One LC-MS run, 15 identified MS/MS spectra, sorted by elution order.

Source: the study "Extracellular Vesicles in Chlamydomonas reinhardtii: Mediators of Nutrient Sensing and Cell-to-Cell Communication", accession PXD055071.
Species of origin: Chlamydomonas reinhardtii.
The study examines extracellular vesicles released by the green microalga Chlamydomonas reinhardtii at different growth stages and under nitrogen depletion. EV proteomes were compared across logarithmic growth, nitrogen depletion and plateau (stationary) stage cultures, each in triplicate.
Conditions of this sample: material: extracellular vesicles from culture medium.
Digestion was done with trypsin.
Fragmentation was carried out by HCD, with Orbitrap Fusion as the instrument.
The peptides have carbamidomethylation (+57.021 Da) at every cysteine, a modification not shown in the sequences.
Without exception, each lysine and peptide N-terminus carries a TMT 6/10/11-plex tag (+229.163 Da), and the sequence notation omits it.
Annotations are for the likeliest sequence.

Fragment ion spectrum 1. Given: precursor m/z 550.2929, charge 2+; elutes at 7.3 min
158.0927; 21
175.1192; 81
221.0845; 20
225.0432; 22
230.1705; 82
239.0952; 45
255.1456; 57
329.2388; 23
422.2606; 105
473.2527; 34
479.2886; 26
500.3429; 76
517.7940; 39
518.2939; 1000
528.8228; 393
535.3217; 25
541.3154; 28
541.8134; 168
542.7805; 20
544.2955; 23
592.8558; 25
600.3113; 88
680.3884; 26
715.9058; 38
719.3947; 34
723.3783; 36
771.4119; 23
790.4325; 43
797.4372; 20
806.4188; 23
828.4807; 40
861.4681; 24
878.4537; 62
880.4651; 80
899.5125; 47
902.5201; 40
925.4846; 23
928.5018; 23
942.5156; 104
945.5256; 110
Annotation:
175.1192  y1
723.3783  y7
158.0927  y1-NH3
719.3947  b5-CH4SO
790.4325  b6-CH4SO
861.4681  b7-CH4SO
518.2939  parent-CH4SO++
230.1705  tag ion
Top hit: M(+15.99)YATAAAR (90%)
Mods: oxidation on M1; Cleavages seen: 2 of 7; Organism: Chlamydomonas reinhardtii

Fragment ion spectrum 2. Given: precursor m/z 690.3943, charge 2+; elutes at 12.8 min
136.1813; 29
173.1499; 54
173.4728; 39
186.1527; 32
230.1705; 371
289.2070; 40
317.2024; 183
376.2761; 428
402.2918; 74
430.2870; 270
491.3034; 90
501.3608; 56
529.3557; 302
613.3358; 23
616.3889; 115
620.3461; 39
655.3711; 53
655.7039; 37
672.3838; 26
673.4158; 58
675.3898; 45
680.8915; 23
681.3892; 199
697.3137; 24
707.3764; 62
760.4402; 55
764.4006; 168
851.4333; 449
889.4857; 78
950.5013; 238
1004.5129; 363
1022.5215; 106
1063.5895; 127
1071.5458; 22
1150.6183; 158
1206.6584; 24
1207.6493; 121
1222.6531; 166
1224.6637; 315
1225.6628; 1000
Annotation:
376.2761  y1
491.3034  y2
620.3461  y3
707.3764  y4
764.4006  y5
851.4333  y6
950.5013  y7
1063.5895  y8
317.2024  b1
430.2870  b2
529.3557  b3
616.3889  b4
673.4158  b5
760.4402  b6
889.4857  b7
1004.5129  b8
289.2070  a1
402.2918  a2
501.3608  a3
681.3892  parent-H2O++
230.1705  tag ion
Top hit: SLVSGSEDK (99%)
Mods: only the fixed ones; Cleavages seen: 8 of 8; Organism: Chlamydomonas reinhardtii

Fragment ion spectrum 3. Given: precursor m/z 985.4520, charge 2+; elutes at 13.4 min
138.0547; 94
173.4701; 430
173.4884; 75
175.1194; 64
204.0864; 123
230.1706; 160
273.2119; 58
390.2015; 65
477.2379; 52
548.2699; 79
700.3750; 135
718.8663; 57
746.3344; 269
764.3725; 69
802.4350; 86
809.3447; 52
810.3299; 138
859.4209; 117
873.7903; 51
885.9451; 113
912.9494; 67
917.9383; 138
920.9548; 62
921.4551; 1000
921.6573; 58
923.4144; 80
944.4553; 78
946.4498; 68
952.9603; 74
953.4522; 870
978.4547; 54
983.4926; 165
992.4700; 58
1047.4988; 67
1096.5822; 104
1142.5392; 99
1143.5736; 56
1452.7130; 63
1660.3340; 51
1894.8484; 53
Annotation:
175.1194  y1
764.3725  y6
1047.4988  y9
390.2015  b1
477.2379  b2
548.2699  b3
810.3299  b5
923.4144  b6
700.3750  y6-CH4SO
983.4926  y9-CH4SO
1096.5822  y10-CH4SO
746.3344  b5-CH4SO
859.4209  b6-CH4SO
1142.5392  b9-CH4SO
953.4522  parent-CH4SO++
230.1706  tag ion
Top hit: CSAM(+15.99)DIPADTNM(+15.99)NLR (90%)
Mods: oxidation on M4 and oxidation on M12; Cleavages seen: 7 of 14; Organism: Chlamydomonas reinhardtii

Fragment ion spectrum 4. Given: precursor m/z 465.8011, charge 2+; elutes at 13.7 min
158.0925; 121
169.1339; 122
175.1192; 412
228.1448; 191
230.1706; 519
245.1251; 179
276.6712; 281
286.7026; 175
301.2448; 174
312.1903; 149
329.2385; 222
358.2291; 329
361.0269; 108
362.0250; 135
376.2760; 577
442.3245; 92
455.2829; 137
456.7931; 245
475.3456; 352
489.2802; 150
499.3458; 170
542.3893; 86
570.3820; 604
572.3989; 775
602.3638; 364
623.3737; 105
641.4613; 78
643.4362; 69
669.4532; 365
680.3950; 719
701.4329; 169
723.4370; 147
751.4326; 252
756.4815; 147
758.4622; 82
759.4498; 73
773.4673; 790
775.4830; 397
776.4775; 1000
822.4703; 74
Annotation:
175.1192  y1
489.2802  y5
602.3638  y6
329.2385  b1
442.3245  b2
499.3458  b3
570.3820  b4
669.4532  b5
756.4815  b6
158.0925  y1-NH3
245.1251  y2-NH3
301.2448  a1
542.3893  a4
641.4613  a5
456.7931  parent-H2O++
230.1706  tag ion
Top hit: VLGAVSR (99%)
Mods: only the fixed ones; Cleavages seen: 6 of 6; Organism: Chlamydomonas reinhardtii

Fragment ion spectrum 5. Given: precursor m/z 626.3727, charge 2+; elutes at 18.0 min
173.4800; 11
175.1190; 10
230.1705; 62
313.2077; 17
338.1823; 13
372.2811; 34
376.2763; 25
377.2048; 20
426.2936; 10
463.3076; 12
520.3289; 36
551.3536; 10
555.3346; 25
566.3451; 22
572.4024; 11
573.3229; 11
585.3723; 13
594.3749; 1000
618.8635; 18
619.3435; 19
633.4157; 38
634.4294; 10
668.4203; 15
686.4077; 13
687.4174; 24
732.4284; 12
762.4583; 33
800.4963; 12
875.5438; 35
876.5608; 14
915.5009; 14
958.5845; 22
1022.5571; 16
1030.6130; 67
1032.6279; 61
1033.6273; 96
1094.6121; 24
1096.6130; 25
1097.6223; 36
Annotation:
376.2763  y1
463.3076  y2
520.3289  y3
633.4157  y4
762.4583  y5
875.5438  y6
377.2048  b1
619.3435  b3
732.4284  b4
426.2936  b2-CH4SO
555.3346  b3-CH4SO
668.4203  b4-CH4SO
594.3749  parent-CH4SO++
230.1705  tag ion
Top hit: M(+15.99)IELGSK (90%)
Mods: oxidation on M1; Cleavages seen: 6 of 6; Organism: Chlamydomonas reinhardtii

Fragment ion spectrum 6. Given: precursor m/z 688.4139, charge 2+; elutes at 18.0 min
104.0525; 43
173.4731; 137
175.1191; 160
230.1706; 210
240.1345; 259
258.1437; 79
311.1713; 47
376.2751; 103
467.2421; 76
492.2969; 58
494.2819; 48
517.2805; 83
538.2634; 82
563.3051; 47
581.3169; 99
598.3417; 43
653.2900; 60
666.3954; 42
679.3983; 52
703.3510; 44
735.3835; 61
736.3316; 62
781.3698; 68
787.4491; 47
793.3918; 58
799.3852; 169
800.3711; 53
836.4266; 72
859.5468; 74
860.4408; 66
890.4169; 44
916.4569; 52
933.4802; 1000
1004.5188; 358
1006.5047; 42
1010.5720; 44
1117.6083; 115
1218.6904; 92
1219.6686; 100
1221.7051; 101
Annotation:
376.2751  y1
859.5468  y6
517.2805  b3
703.3510  b5
679.3983  parent-H2O++
230.1706  tag ion
Top hit: TADGEILAK (90%)
Mods: only the fixed ones; Cleavages seen: 3 of 8; Organism: Chlamydomonas reinhardtii

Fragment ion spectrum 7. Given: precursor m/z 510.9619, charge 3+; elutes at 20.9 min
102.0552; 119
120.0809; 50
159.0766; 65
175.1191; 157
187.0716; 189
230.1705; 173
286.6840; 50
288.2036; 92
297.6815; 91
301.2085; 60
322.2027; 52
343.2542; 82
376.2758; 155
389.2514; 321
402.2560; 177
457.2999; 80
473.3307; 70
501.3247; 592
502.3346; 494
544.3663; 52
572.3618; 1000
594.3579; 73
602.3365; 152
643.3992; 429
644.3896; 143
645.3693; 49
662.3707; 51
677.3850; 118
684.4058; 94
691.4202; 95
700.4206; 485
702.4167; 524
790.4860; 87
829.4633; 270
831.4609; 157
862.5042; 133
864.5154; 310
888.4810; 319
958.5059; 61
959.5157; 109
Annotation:
175.1191  y1
288.2036  y2
389.2514  y3
502.3346  y4
702.4167  y6
831.4609  y7
888.4810  y8
959.5157  y9
301.2085  b1
402.2560  b2
501.3247  b3
572.3618  b4
643.3992  b5
700.4206  b6
829.4633  b7
958.5059  b8
684.4058  y6-H2O
473.3307  a3
544.3663  a4
159.0766  int. GE-CO
187.0716  int. GE
102.0552  immonium E
230.1705  tag ion
Top hit: ATVAAGEEALTIR (99%)
Mods: only the fixed ones; Cleavages seen: 12 of 12

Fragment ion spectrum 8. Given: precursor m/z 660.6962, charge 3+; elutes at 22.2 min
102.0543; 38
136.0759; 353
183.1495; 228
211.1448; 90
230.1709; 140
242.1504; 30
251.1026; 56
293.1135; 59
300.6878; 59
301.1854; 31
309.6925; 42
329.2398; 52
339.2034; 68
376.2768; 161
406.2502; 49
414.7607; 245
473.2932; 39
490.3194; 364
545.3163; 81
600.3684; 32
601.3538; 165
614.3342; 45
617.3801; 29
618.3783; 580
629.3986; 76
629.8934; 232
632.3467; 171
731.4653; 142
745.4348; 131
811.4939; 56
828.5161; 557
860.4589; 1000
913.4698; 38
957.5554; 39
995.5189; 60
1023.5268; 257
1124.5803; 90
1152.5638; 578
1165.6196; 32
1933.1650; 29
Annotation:
376.2768  y1
490.3194  y2
618.3783  y3
309.6925  y3++
731.4653  y4
828.5161  y5
414.7607  y5++
957.5554  y6
329.2398  b1
545.3163  b3
632.3467  b4
745.4348  b5
860.4589  b6
1023.5268  b7
1152.5638  b8
473.2932  y2-NH3
600.3684  y3-H2O
601.3538  y3-NH3
811.4939  y5-NH3
406.2502  y5-NH3++
614.3342  b4-H2O
183.1495  int. PI-CO
211.1448  int. PI
242.1504  int. IQ
293.1135  int. YE
339.2034  int. PIQ
102.0543  immonium E
136.0759  immonium Y
230.1709  tag ion
Top hit: VSESLDYEPIQNK (99%)
Mods: only the fixed ones; Cleavages seen: 11 of 12; Organism: Chlamydomonas reinhardtii

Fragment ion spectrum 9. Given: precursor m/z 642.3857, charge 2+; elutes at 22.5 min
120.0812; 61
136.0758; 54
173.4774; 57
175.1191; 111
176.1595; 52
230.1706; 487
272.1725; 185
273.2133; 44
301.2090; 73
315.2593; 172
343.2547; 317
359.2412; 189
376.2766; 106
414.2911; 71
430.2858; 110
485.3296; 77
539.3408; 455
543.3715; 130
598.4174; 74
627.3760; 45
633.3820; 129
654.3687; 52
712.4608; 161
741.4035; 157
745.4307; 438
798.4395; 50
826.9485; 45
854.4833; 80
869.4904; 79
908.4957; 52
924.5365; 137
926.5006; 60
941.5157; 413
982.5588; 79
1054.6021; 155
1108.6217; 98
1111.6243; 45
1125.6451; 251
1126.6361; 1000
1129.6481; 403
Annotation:
376.2766  y1
539.3408  y2
654.3687  y3
741.4035  y4
854.4833  y5
941.5157  y6
343.2547  b1
430.2858  b2
543.3715  b3
745.4307  b5
908.4957  b6
315.2593  a1
633.3820  parent-H2O++
136.0758  immonium Y
230.1706  tag ion
Top hit: ISLSDYK (99%)
Mods: only the fixed ones; Cleavages seen: 6 of 6; Organism: Chlamydomonas reinhardtii

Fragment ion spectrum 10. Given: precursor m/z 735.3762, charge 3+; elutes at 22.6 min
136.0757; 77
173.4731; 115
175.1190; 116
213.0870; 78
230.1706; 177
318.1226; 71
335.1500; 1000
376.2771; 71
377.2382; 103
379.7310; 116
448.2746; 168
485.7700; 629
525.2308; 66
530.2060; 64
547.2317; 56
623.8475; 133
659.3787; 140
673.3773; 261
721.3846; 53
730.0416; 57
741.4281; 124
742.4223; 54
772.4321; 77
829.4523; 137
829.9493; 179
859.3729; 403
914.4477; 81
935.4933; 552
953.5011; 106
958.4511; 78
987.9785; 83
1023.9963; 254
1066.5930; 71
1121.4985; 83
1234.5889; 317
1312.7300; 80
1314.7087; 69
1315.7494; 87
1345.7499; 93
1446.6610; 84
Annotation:
175.1190  y1
335.1500  y2
547.2317  y4
859.3729  y7
958.4511  y8
1121.4985  y9
1234.5889  y10
1446.6610  y12
914.4477  y16++
377.2382  b1
448.2746  b2
379.7310  b5++
485.7700  b7++
623.8475  b9++
1345.7499  b10
673.3773  b10++
772.4321  b12++
829.4523  b13++
935.4933  b15++
318.1226  y2-NH3
530.2060  y4-NH3
741.4281  b5-NH3
953.5011  b7-NH3
1066.5930  b8-NH3
213.0870  int. PD
525.2308  int. PTNPD
136.0757  immonium Y
230.1706  tag ion
829.9493  b13++ M+1
Top hit: FAPGRPDLYVPTNPDCR (99%)
Mods: only the fixed ones; Cleavages seen: 11 of 16; Organism: Chlamydomonas reinhardtii

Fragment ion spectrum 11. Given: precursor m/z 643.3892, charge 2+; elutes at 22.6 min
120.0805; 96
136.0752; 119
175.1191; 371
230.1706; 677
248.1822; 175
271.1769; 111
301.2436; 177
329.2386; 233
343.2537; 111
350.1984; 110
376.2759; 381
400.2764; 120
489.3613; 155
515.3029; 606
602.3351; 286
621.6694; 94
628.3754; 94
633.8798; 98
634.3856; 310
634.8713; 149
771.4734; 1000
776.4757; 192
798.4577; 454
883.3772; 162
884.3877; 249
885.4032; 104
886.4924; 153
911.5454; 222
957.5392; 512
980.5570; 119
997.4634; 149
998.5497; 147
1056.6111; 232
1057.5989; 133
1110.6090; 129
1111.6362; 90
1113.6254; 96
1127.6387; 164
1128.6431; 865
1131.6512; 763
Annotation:
175.1191  y1
771.4734  y7
886.4924  y8
957.5392  y9
329.2386  b1
400.2764  b2
515.3029  b3
602.3351  b4
798.4577  b6
911.5454  b7
271.1769  y2-NH3
980.5570  b8-H2O
301.2436  a1
634.3856  parent-H2O++
634.8713  parent-NH3++
230.1706  tag ion
Top hit: VADSPVLSLR (99%)
Mods: only the fixed ones; Cleavages seen: 7 of 9; Organism: Chlamydomonas reinhardtii

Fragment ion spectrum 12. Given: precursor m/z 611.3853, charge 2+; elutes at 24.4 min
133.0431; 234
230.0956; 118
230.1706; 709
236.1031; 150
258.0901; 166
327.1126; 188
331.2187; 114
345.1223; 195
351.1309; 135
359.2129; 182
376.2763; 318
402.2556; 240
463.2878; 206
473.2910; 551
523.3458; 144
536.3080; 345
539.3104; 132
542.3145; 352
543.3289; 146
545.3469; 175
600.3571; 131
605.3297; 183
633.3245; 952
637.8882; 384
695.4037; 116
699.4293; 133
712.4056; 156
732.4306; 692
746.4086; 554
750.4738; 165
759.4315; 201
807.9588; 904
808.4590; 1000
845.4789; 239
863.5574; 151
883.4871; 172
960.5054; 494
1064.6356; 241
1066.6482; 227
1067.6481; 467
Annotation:
376.2763  y1
523.3458  y2
750.4738  y5
863.5574  y6
359.2129  b1
600.3571  b4
699.4293  b5
331.2187  a1
230.1706  tag ion
Top hit: ELGAVFK (90%)
Mods: only the fixed ones; Cleavages seen: 5 of 6; Organism: Chlamydomonas reinhardtii

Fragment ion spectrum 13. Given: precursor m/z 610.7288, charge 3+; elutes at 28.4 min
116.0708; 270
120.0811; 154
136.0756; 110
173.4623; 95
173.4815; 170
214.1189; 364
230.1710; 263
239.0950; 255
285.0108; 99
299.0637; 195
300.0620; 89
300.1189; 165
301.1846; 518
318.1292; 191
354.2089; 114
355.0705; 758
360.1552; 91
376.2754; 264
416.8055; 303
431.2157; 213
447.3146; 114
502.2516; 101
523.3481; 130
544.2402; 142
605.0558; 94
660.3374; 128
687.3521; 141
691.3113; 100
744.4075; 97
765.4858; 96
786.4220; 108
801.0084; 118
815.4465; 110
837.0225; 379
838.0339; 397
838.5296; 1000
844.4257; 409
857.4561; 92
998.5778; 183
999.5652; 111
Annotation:
376.2754  y1
416.8055  y3++
765.4858  y9++
998.5778  b7
605.0558  parent-NH3+++
230.1710  tag ion
Top hit: AVQLLEDVKK (90%)
Mods: only the fixed ones; Cleavages seen: 3 of 9; Organism: Chlamydomonas reinhardtii

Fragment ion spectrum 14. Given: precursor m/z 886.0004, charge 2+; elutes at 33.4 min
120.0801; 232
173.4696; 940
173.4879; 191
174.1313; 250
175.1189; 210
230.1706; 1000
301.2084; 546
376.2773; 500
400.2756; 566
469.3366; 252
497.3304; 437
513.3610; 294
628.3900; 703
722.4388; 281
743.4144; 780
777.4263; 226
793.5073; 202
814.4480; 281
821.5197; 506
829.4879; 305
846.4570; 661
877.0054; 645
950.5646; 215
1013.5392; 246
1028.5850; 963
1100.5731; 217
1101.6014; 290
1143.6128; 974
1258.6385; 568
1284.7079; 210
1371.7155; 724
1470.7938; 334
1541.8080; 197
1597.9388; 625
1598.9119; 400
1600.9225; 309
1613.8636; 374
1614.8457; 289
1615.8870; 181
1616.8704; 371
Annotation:
175.1189  y1
829.4879  y9
1028.5850  y11
1143.6128  y12
1258.6385  y13
1371.7155  y14
1470.7938  y15
301.2084  b1
400.2756  b2
513.3610  b3
628.3900  b4
743.4144  b5
814.4480  b6
1013.5392  b8
1100.5731  b9
1284.7079  b11
877.0054  parent-H2O++
230.1706  tag ion
Top hit: AVLDDAQASLAAALGR (99%)
Mods: only the fixed ones; Cleavages seen: 11 of 15; Organism: Chlamydomonas reinhardtii

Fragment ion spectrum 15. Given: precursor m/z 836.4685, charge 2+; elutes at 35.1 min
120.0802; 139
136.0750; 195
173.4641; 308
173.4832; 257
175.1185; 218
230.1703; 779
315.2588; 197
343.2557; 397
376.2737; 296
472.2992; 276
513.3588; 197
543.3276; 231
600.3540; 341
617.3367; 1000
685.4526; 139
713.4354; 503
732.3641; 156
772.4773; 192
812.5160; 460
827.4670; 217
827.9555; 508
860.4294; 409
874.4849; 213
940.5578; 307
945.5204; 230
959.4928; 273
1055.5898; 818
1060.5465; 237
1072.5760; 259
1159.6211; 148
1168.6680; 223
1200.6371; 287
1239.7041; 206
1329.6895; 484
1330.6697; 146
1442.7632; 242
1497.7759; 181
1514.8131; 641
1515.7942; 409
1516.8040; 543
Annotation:
175.1185  y1
617.3367  y6
732.3641  y7
860.4294  y8
959.4928  y9
1072.5760  y10
1200.6371  y11
1329.6895  y12
343.2557  b1
472.2992  b2
600.3540  b3
713.4354  b4
812.5160  b5
940.5578  b6
1055.5898  b7
1168.6680  b8
1239.7041  b9
315.2588  a1
827.4670  parent-H2O++
827.9555  parent-NH3++
230.1703  tag ion
Top hit: LEQLVQDLANSGR (99%)
Mods: only the fixed ones; Cleavages seen: 10 of 12; Organism: Chlamydomonas reinhardtii